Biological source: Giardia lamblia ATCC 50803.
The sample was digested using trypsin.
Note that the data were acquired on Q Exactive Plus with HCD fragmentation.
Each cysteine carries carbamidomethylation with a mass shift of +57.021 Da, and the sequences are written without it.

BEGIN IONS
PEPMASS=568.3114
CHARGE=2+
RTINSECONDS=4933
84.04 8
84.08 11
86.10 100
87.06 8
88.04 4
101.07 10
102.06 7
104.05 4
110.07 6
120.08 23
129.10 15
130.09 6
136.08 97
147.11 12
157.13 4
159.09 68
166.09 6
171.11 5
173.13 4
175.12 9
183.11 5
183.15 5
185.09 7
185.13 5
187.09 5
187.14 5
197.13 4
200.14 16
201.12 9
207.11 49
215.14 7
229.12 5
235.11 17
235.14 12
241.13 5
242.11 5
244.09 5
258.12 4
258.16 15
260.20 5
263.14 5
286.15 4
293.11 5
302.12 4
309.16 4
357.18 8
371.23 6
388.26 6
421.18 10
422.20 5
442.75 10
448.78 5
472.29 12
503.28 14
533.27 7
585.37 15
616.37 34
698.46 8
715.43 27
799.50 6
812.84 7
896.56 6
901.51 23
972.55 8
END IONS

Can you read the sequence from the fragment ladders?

The precursor appears at m/z 568.3114 with charge 2+; its neutral mass is 1134.608 Da.

y series, reading in from the C-terminus, initial value water plus a proton (19.018):
y1 147.11: +128.09 = K
y2 260.20: +113.09 = L/I
y3 388.26: +128.06 = Q
y4 503.28: +115.02 = D
y5 616.37: +113.09 = L/I
y6 715.43: +99.06 = V
y7 901.51: +186.08 = W
y8 972.55: +71.04 = A
Final y -> MH+: 163.07 = Y

Here is the b series, read from the N-terminus and starting from a proton (1.007):
b2 235.11: +234.10 = tentatively A + Y, or F + S, or H + P, order unknown
b3 421.18: +186.07 = W

Peptide matched to the spectrum: YAWVLDQLK, computed mass 1134.607 Da. Telling L from I takes more than these masses.

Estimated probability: 0.99
Peak labels:
86.10: Imm-L/I
136.08: Imm-Y
159.09: Imm-W
207.11: a2
616.37: y5
715.43: y6
901.51: y7
235.11: b2
129.10: y1-H2O
258.16: internal WV-CO
503.28: y4
147.11: y1
84.08: Imm-K-NH3
421.18: b3
101.07: Imm-Q
442.75: y7-NH3++
201.12: internal LD-CO
84.04: Imm-Q-NH3
357.18: internal LDQ
972.55: y8
388.26: y3
130.09: y1-NH3
371.23: y3-NH3
260.20: y2
229.12: internal LD
244.09: internal DQ
258.12: internal AW
286.15: internal WV
88.04: Imm-D